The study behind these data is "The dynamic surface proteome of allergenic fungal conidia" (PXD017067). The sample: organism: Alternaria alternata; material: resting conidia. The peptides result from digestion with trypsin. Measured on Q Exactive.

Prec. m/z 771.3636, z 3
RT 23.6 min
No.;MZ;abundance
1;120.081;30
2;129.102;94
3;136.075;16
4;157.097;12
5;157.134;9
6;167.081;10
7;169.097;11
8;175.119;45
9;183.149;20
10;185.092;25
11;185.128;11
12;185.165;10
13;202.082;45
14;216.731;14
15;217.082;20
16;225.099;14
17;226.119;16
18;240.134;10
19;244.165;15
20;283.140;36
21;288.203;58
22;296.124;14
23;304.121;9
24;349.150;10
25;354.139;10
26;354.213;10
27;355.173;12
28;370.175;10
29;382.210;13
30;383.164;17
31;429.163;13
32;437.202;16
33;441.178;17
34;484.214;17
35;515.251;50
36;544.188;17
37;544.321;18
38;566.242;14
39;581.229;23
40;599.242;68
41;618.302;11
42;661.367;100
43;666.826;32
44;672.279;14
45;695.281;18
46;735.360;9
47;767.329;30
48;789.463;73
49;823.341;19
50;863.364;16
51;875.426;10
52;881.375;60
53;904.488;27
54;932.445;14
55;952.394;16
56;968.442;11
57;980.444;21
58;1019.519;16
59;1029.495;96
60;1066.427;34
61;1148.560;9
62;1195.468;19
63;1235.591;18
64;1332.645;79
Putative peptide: ASSHTDPANVPSEDDKPFEIR, 0.99
Mass error: -1.2 ppm; Cleavages seen: 14 of 20; Cleavage: one end was not made by the enzyme
What each peak is: 120.081 immonium F | 157.097 internal-PS-CO | 167.081 internal-PS-H2O | 169.097 internal-PA | 175.119 y1 | 185.092 internal-PS | 217.082 internal-TD | 225.099 internal-SH | 283.140 internal-PAN | 288.203 y2 | 354.139 internal-HTD | 355.173 a4 | 382.210 internal-PANV | 383.164 b4 | 429.163 internal-PSED | 484.214 b5 | 544.188 internal-PSEDD | 581.229 b6-H2O | 599.242 b6 | 618.302 y10++ | 661.367 y5 | 666.826 y11++ | 767.329 b8 | 789.463 y6 | 863.364 b9-H2O | 881.375 b9 | 904.488 y7 | 980.444 b10 | 1019.519 y8 | 1148.560 y9 | 1235.591 y10 | 1332.645 y11